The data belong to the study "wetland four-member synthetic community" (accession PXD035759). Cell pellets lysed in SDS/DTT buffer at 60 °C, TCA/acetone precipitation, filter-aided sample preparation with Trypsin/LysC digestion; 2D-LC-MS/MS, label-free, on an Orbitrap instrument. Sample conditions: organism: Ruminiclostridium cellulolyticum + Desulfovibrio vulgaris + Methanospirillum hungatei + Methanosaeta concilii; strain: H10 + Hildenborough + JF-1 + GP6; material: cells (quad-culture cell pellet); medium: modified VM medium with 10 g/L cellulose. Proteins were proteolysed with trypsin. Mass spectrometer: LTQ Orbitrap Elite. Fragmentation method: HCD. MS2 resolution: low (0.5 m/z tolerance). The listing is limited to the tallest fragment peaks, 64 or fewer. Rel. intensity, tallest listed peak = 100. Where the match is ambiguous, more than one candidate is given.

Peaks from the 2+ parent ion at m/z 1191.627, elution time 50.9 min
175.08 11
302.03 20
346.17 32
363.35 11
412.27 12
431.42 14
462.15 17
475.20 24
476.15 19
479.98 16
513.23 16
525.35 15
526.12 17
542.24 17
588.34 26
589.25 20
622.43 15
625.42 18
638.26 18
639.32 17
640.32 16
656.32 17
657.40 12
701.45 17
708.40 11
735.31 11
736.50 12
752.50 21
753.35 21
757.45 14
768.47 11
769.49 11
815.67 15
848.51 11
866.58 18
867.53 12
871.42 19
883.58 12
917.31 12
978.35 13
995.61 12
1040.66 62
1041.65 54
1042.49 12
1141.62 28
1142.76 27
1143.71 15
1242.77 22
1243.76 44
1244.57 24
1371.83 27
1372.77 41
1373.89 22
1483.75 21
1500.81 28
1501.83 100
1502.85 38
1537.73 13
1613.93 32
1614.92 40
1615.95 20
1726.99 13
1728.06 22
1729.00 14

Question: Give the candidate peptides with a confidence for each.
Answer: LLNNSNLLEETTPEIILEGNR (prob. 0.99)

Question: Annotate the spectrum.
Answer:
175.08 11 y1
302.03 20 n/a
346.17 32 y3
363.35 11 n/a
412.27 12 n/a
431.42 14 n/a
462.15 17 n/a
475.20 24 y4
476.15 19 n/a
479.98 16 n/a
513.23 16 n/a
525.35 15 b5-NH3
526.12 17 n/a
542.24 17 b5
588.34 26 y5
589.25 20 n/a
622.43 15 n/a
625.42 18 n/a
638.26 18 b6-H2O
639.32 17 n/a
640.32 16 n/a
656.32 17 b6
657.40 12 n/a
701.45 17 y6
708.40 11 n/a
735.31 11 n/a
736.50 12 n/a
752.50 21 b7-NH3
753.35 21 n/a
757.45 14 n/a
768.47 11 n/a
769.49 11 n/a
815.67 15 n/a
848.51 11 n/a
866.58 18 n/a
867.53 12 n/a
871.42 19 n/a
883.58 12 n/a
917.31 12 n/a
978.35 13 n/a
995.61 12 n/a
1040.66 62 y9
1041.65 54 n/a
1042.49 12 n/a
1141.62 28 y10
1142.76 27 n/a
1143.71 15 n/a
1242.77 22 y11
1243.76 44 n/a
1244.57 24 n/a
1371.83 27 y12
1372.77 41 n/a
1373.89 22 n/a
1483.75 21 y13-NH3
1500.81 28 y13
1501.83 100 n/a
1502.85 38 n/a
1537.73 13 n/a
1613.93 32 y14
1614.92 40 n/a
1615.95 20 n/a
1726.99 13 y15
1728.06 22 n/a
1729.00 14 n/a

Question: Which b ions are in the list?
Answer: b5 and b6.